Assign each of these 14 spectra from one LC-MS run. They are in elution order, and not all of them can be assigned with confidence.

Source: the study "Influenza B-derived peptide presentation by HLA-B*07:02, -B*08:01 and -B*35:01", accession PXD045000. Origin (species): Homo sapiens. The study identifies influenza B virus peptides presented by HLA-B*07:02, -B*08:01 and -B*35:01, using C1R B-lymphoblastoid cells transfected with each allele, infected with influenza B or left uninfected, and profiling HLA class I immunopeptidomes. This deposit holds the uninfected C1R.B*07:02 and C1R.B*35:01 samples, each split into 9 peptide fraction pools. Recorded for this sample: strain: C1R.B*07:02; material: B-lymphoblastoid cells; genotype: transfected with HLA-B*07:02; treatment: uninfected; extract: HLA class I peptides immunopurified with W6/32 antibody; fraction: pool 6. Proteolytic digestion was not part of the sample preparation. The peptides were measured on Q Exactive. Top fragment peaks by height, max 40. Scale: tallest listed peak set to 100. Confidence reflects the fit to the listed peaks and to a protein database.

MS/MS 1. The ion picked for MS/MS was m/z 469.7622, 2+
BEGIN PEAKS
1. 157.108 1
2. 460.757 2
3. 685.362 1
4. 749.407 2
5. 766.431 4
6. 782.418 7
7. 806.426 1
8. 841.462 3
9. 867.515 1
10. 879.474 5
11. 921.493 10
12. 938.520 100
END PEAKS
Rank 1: RPGAIRDGP
P(correct): 80%
Lower-ranked matches: RPGERGLPG [5%]
Measured neutral mass: 937.510 Da
Identified fragments for the leading candidate: parent-H2O^2+ at 460.757, y7 at 685.362, b7-NH3 at 749.407, b7 at 766.431, y8 at 782.418, b8-NH3 at 806.426, parent at 938.520

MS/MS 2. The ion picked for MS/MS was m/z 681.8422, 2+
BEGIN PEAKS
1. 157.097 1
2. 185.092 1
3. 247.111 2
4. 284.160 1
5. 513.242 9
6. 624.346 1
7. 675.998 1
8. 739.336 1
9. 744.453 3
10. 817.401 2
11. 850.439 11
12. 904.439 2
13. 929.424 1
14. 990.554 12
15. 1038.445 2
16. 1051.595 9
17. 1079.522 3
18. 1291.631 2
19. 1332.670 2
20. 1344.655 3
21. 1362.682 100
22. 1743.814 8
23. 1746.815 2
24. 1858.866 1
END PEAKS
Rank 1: SPRGDPESPRPPA
P(correct): 90%
Lower-ranked matches: none in contention
Explained intensity: 71%; Measured neutral mass: 1361.670 Da
Identified fragments: a2 at 157.097, b2 at 185.092, y3 at 284.160, b5 at 513.242, y6 at 624.346, b7 at 739.336, y8 at 850.439, b10 at 1079.522, parent at 1362.682

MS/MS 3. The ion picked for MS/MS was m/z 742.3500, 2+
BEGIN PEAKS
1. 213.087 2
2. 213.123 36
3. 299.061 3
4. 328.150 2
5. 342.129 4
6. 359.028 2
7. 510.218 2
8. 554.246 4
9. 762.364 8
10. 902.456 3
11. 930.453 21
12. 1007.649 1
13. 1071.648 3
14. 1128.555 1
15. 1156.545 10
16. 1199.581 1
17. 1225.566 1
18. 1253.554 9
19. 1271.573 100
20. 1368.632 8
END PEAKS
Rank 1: GPGAHRGEPAPEDPP
P(correct): 90%
Lower-ranked matches: none in contention
Explained intensity: 95%; Measured neutral mass: 1482.685 Da
Identified fragments: internal-DP at 213.087, y2 at 213.123, y3 at 328.150, internal-PED at 342.129, internal-PAPED at 510.218, y5 at 554.246, b8 at 762.364, a10 at 902.456, b10 at 930.453, a12 at 1128.555, b12 at 1156.545, b13-H2O at 1253.554, b13 at 1271.573, b14 at 1368.632

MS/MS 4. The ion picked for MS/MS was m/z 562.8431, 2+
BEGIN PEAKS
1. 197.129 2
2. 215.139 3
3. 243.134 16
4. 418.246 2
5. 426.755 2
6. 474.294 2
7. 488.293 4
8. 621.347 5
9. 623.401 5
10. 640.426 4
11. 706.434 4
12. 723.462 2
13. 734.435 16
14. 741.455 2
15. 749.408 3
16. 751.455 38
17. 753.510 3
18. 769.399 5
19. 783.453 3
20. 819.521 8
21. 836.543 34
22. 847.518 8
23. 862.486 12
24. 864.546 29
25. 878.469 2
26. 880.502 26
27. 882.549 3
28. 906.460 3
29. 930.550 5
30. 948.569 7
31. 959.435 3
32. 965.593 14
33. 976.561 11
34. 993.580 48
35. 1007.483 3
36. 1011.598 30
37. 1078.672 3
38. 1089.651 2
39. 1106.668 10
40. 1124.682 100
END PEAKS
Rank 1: LPRKGAQLEL
P(correct): 99%
Lower-ranked matches: none in contention
Explained intensity: 67%; Measured neutral mass: 1123.672 Da
Identified fragments: y2-H2O at 243.134, b9-H2O^2+ at 488.293, b6 at 623.401, a7 at 723.462, b7-NH3 at 734.435, b7 at 751.455, b8-NH3 at 847.518, b8 at 864.546, a9 at 965.593, b9-NH3 at 976.561, b9 at 993.580, y9 at 1011.598, parent at 1124.682

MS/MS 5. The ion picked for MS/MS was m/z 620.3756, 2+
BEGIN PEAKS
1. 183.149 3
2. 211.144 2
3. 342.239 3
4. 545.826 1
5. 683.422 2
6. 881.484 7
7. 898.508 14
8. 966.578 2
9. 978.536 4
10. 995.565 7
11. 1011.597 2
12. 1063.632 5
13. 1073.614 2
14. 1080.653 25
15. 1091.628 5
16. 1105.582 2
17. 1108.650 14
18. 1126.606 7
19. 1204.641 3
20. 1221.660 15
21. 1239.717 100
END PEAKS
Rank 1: SPRLTKTNPIL
P(correct): 90%
Lower-ranked matches: none in contention
Explained intensity: 36%; Measured neutral mass: 1238.737 Da
Identified fragments: y3 at 342.239, b10-H2O^2+ at 545.826, b6 at 683.422, b8-NH3 at 881.484, b8 at 898.508, b9-NH3 at 978.536, b9 at 995.565, a10 at 1080.653, b10-NH3 at 1091.628, b10 at 1108.650

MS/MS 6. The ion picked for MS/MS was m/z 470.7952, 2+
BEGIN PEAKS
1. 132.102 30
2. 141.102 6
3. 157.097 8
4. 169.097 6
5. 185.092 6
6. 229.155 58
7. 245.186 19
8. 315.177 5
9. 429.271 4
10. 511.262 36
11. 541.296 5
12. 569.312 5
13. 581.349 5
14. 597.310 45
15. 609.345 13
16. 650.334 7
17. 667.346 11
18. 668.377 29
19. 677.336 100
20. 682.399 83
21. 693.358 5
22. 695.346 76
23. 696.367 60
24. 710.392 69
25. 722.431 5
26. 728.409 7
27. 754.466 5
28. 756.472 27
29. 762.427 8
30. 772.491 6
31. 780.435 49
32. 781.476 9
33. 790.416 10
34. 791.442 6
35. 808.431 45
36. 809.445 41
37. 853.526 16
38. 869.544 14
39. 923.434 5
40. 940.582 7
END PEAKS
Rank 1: APAQVKTIL
P(correct): 70%
Lower-ranked matches: APGGKTLALL [5%]
Measured neutral mass: 939.576 Da
Identified fragments for the leading candidate: y1 at 132.102, a2 at 141.102, b2 at 169.097, y4-NH3^2+ at 229.155, y2 at 245.186, y7 at 772.491, y8 at 869.544, parent at 940.582

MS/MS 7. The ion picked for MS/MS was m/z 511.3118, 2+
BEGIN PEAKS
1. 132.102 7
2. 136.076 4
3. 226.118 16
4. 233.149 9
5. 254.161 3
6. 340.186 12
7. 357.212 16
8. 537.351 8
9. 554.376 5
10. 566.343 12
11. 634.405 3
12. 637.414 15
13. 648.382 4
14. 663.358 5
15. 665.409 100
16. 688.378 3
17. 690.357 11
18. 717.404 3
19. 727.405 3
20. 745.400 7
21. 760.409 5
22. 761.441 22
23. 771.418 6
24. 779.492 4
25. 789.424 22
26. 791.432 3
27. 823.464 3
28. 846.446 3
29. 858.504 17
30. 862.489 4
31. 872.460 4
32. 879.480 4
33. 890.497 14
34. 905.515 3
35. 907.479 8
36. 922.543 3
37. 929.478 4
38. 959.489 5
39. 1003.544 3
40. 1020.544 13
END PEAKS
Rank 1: VPRALQPQL
P(correct): 98%
Lower-ranked matches: none in contention
Explained intensity: 46%; Measured neutral mass: 1020.609 Da
Identified fragments: y1 at 132.102, y3-NH3 at 340.186, y3 at 357.212, b5 at 537.351, internal-PRALQ at 566.343, a6 at 637.414, b6-NH3 at 648.382, b6 at 665.409, y8-NH3 at 905.515, y8 at 922.543

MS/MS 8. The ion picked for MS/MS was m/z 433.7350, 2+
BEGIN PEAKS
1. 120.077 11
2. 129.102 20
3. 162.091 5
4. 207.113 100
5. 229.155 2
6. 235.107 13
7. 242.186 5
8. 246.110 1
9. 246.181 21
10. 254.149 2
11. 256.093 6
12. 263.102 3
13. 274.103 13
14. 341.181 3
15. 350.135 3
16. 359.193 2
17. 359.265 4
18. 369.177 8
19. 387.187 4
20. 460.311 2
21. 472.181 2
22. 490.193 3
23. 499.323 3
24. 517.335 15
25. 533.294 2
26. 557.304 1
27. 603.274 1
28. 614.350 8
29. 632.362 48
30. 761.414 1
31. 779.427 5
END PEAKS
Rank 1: SFDGTIKV
P(correct): 99%
Lower-ranked matches: none in contention
Explained intensity: 82%; Measured neutral mass: 865.455 Da
Identified fragments: a2 at 207.113, y2-NH3 at 229.155, b2 at 235.107, internal-IK at 242.186, y2 at 246.181, internal-DGT-H2O at 256.093, internal-FD at 263.102, internal-DGT at 274.103, b3 at 350.135, y3 at 359.265, internal-DGTI at 387.187, y4 at 460.311, b5-H2O at 490.193, y5-H2O at 499.323, y5 at 517.335, b6-H2O at 603.274, y6-H2O at 614.350, y6 at 632.362, y7-H2O at 761.414, y7 at 779.427

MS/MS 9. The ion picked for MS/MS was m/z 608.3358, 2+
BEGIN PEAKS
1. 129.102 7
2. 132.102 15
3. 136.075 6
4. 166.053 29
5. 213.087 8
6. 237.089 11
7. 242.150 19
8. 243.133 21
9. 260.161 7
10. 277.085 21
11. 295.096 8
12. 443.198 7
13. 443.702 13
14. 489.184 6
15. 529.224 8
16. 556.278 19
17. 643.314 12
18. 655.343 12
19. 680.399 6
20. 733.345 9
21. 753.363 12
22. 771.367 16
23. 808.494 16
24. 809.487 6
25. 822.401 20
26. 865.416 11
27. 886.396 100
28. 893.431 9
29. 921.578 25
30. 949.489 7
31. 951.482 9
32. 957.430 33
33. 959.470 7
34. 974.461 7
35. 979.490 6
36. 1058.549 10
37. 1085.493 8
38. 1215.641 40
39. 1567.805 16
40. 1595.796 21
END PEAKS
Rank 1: KPIQEVLIEM(+15.99)
P(correct): 90%
Lower-ranked matches: none in contention
Explained intensity: 16%; Measured neutral mass: 1214.657 Da
Identified fragments: y1 at 166.053, y2-H2O at 277.085, y2 at 295.096, b7 at 808.494, b8 at 921.578

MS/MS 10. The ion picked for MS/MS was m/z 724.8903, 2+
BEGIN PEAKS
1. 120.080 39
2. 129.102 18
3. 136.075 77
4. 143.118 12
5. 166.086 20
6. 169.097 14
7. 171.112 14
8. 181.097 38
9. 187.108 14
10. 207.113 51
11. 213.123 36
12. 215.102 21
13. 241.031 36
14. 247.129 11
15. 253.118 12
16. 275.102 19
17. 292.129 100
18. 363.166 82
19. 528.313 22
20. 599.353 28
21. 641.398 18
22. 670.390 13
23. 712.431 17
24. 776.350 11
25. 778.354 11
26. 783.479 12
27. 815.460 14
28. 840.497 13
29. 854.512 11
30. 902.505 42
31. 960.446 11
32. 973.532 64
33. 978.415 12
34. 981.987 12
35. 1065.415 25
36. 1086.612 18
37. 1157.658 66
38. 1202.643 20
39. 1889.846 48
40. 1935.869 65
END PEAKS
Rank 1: YQALASGKIAAAGLD
P(correct): 90%
Lower-ranked matches: none in contention
Explained intensity: 46%; Measured neutral mass: 1447.766 Da
Identified fragments: Y immonium at 136.075, internal-GL-CO at 143.118, internal-GL at 171.112, y2 at 247.129, b2-NH3 at 275.102, b2 at 292.129, b3 at 363.166, y9 at 815.460, y10 at 902.505, y11 at 973.532, y12 at 1086.612, y13 at 1157.658, b13 at 1202.643

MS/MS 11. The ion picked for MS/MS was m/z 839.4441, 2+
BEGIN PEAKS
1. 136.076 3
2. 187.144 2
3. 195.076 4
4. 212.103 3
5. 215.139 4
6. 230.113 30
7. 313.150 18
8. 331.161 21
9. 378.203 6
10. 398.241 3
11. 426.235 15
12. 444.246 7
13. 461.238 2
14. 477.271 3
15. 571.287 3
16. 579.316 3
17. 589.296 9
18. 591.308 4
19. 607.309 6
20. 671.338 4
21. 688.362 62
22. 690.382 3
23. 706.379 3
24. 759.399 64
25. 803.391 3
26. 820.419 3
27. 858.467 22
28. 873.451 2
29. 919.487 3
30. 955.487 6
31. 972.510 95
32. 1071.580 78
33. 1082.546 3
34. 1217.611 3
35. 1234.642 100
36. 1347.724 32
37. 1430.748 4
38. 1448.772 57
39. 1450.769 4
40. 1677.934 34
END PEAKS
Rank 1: TQTLYVNVAPRDTTV
P(correct): 99%
Lower-ranked matches: none in contention
Explained intensity: 91%; Measured neutral mass: 1676.874 Da
Identified fragments: Y immonium at 136.076, internal-TL-CO at 187.144, b2-H2O at 212.103, internal-TL at 215.139, b2 at 230.113, b3-H2O at 313.150, b3 at 331.161, internal-TLY at 378.203, b4-H2O at 426.235, b4 at 444.246, internal-TLYV at 477.271, a5 at 579.316, b5-H2O at 589.296, y5 at 591.308, b5 at 607.309, y6-NH3 at 671.338, y6 at 688.362, b6 at 706.379, y7 at 759.399, b7-NH3 at 803.391, b7 at 820.419, y8 at 858.467, b8 at 919.487, y9-NH3 at 955.487, y9 at 972.510, y10 at 1071.580, y11-NH3 at 1217.611, y11 at 1234.642, y12 at 1347.724, y13 at 1448.772

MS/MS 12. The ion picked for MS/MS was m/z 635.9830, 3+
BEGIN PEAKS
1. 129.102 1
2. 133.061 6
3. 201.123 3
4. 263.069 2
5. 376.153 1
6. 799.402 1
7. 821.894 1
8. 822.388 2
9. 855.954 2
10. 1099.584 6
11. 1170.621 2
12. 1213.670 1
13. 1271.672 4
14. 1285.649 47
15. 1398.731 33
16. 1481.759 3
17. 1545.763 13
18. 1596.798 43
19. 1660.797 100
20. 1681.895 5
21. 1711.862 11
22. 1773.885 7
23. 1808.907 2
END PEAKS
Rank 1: RESSIRQLEADIM(+15.99)DIN
P(correct): 90%
Lower-ranked matches: none in contention
Explained intensity: 91%; Measured neutral mass: 1904.927 Da
Identified fragments: y1 at 133.061, internal-SI at 201.123, internal-M(+15.99)D at 263.069, internal-DIM(+15.99) at 376.153, b14-H2O^2+ at 821.894, b14-NH3^2+ at 822.388, b9 at 1099.584, b10 at 1170.621, b11 at 1285.649, b12 at 1398.731, b13-CH4SO at 1481.759, b13 at 1545.763, b14-CH4SO at 1596.798, b14 at 1660.797, b15 at 1773.885

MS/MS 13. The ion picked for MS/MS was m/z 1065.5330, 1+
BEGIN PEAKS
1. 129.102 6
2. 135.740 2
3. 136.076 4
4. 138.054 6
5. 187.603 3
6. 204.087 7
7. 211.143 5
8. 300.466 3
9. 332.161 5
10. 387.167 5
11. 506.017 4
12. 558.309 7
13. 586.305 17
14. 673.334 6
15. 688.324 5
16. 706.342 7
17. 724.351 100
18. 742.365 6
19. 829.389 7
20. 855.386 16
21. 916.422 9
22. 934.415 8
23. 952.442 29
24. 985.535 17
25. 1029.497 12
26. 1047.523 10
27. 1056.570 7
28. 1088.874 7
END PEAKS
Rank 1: IPMPFSSSSL
P(correct): 99%
Lower-ranked matches: none in contention
Explained intensity: 70%; Measured neutral mass: 1064.526 Da
Identified fragments: b2 at 211.143, internal-PFS at 332.161, a5 at 558.309, b5 at 586.305, b6 at 673.334, y7-H2O at 706.342, y7 at 724.351, b7-H2O at 742.365, b8-H2O at 829.389, y8 at 855.386, b9-H2O at 916.422, y9 at 952.442, parent-H2O at 1047.523

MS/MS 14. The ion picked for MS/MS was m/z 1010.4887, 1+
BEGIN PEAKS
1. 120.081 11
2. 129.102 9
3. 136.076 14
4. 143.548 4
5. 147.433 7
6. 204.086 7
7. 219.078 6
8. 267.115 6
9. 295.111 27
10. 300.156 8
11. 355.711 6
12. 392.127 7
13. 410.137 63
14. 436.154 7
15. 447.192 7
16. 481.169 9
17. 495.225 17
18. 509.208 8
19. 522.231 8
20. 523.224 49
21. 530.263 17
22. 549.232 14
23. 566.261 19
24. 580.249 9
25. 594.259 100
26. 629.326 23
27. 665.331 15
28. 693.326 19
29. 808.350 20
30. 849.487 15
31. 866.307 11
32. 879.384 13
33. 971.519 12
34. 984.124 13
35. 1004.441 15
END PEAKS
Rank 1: M(+15.99)FDLAVDAL
P(correct): 99%
Lower-ranked matches: none in contention
Explained intensity: 68%; Measured neutral mass: 1009.481 Da
Identified fragments: F immonium at 120.081, a2 at 267.115, b2 at 295.111, y3-H2O at 300.156, b3 at 410.137, a4 at 495.225, b4 at 523.224, b5-CH4SO at 530.263, a5 at 566.261, b5 at 594.259, b6-CH4SO at 629.326, a6 at 665.331, b6 at 693.326, b7 at 808.350, b8 at 879.384